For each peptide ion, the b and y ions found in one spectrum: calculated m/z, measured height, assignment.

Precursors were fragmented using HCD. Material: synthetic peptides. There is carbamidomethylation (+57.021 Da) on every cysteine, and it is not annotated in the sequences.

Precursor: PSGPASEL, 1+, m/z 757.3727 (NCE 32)
185.092=140 = b2
242.114=729 = b3
339.166=180 = b4
348.177=210 = y3
410.203=929 = b5
497.235=460 = b6
516.266=999 = y5
573.288=699 = y6
626.278=719 = b7
660.320=160 = y7

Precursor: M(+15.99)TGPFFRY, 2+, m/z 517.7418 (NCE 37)
182.081=190 = y1
249.090=420 = b2
306.112=30 = b3
338.182=200 = y2
365.190=420 = y5^2
393.700=20 = y6^2
427.205=90 = b7^2
485.251=559 = y3
632.319=609 = y4
729.372=759 = y5
786.393=999 = y6
853.403=40 = b7
887.441=250 = y7

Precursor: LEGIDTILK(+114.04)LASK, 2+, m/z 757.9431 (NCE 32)
147.113=80 = y1
234.145=220 = y2
243.134=579 = b2
300.155=709 = b3
305.182=200 = y3
413.239=80 = b4
418.266=290 = y4
494.313=20 = y8^2
528.266=80 = b5
551.827=30 = y9^2
608.369=20 = y10^2
629.314=80 = b6
636.880=60 = y11^2
660.404=440 = y5
701.401=80 = y12^2
742.398=60 = b7
773.488=749 = y6
855.482=80 = b8
886.572=300 = y7
987.620=390 = y8
1097.620=50 = b9
1102.647=999 = y9
1210.704=20 = b10
1215.731=100 = y10
1272.752=539 = y11
1281.741=20 = b11
1401.795=50 = y12

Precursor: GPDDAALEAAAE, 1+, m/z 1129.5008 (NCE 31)
270.108=400 = b3
385.135=999 = b4
456.173=873 = b5
527.210=831 = b6
640.294=515 = b7
769.336=484 = b8
840.373=610 = b9
911.411=400 = b10

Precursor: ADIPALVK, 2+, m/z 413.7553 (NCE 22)
147.113=20 = y1
187.071=140 = b2
246.181=20 = y2
264.181=50 = y5^2
300.155=80 = b3
320.723=120 = y6^2
359.265=20 = y3
430.302=30 = y4
527.355=999 = y5
640.439=220 = y6
755.466=80 = y7

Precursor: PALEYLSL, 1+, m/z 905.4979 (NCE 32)
169.097=559 = b2
219.134=70 = y2
282.181=609 = b3
332.218=30 = y3
411.224=999 = b4
495.281=20 = y4
574.287=749 = b5
687.371=180 = b6
774.403=60 = b7

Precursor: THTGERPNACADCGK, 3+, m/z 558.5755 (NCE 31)
147.113=60 = y1
204.134=100 = y2
239.114=659 = b2
340.162=60 = b3
364.165=270 = y3
479.192=40 = y4
526.226=10 = b5
550.229=40 = y5
562.749=10 = b10^2
574.750=30 = y10^2
598.267=10 = b11^2
639.272=20 = y11^2
655.781=40 = b12^2
667.782=310 = y12^2
718.306=999 = y13^2
764.307=10 = b14^2
781.297=20 = y7
786.836=10 = y14^2
992.392=40 = y9

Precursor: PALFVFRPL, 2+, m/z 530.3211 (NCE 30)
169.097=999 = b2
229.155=90 = y2
282.181=509 = b3
385.256=70 = y3
416.247=70 = b7^2
429.250=160 = b4
446.276=10 = y7^2
528.318=50 = b5
532.324=410 = y4
631.393=619 = y5
778.461=999 = y6
831.488=50 = b7
891.545=809 = y7
962.582=470 = y8

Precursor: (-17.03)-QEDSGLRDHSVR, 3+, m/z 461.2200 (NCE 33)
175.119=250 = y1
241.082=380 = b2
249.643=130 = y4^2
274.187=70 = y2
356.109=120 = b3
361.219=370 = y3
385.207=180 = y6^2
441.749=180 = y7^2
443.141=30 = b4
470.260=899 = y8^2
498.278=260 = y4
511.220=30 = b9^2
513.776=999 = y9^2
571.289=949 = y10^2
613.305=80 = y5
635.810=50 = y11^2
884.374=70 = b8

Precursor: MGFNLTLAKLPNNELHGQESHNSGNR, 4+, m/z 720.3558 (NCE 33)
175.119=90 = y1
189.069=130 = b2
336.138=100 = b3
342.662=30 = y6^2
346.183=30 = y3
386.178=40 = y7^2
433.215=90 = y4
450.181=110 = b4
543.240=110 = y10^2
547.258=160 = y5
563.265=40 = b5
597.270=120 = y16^3
611.769=270 = y11^2
634.965=40 = y17^3
664.312=30 = b6
668.311=100 = y12^2
677.663=40 = y18^3
684.317=90 = y6
701.342=80 = y19^3
739.037=30 = y20^3
771.349=130 = y7
772.719=80 = y21^3
789.854=50 = y14^2
810.414=30 = y22^3
846.875=70 = y15^2
848.433=50 = b8
895.402=999 = y16^2
900.392=90 = y8
916.458=70 = y25^3
951.944=240 = y17^2
1015.991=140 = y18^2
1028.450=90 = y9
1051.510=140 = y19^2
1085.472=320 = y10
1108.052=30 = y20^2
1158.576=20 = y21^2
1222.531=190 = y11
1335.615=50 = y12
1789.796=30 = y16

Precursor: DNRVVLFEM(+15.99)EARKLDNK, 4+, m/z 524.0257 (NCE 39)
147.113=340 = y1
193.593=70 = b3^2
261.156=519 = y2
376.183=100 = y3
386.178=699 = b3
422.754=30 = y7^2
485.247=859 = b4
487.275=50 = y8^2
489.267=40 = y4
560.793=120 = y9^2
584.315=999 = b5
617.362=30 = y5
625.314=190 = y10^2
697.399=420 = b6
698.848=250 = y11^2
755.390=90 = y12^2
844.500=110 = y7
973.543=50 = y8

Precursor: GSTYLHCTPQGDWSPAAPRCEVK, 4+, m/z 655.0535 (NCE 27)
145.061=50 = b2
147.113=40 = y1
246.181=90 = y2
434.220=50 = y11^3
460.700=50 = b8^2
509.227=50 = b9^2
514.271=310 = y9^2
557.787=280 = y10^2
566.607=699 = y15^3
573.256=60 = b10^2
600.290=20 = y16^3
601.767=30 = b11^2
650.827=350 = y11^2
699.319=120 = y18^3
708.340=190 = y12^2
736.851=999 = y13^2
737.014=110 = y19^3
752.320=20 = b13^2
788.408=70 = y6
791.369=200 = y20^3
800.880=180 = y14^2
819.345=80 = b7
825.051=160 = y21^3
849.407=310 = y15^2
899.931=20 = y16^2
920.393=340 = b8
979.946=30 = y17^2
1027.535=80 = y9
1114.567=20 = y10

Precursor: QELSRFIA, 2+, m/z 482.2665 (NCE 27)
203.139=160 = y2
258.108=250 = b2
353.716=140 = y6^2
371.193=60 = b3
381.201=90 = b6^2
437.743=110 = b7^2
506.309=70 = y4
593.341=709 = y5
614.326=60 = b5
706.425=999 = y6
761.394=120 = b6
835.467=170 = y7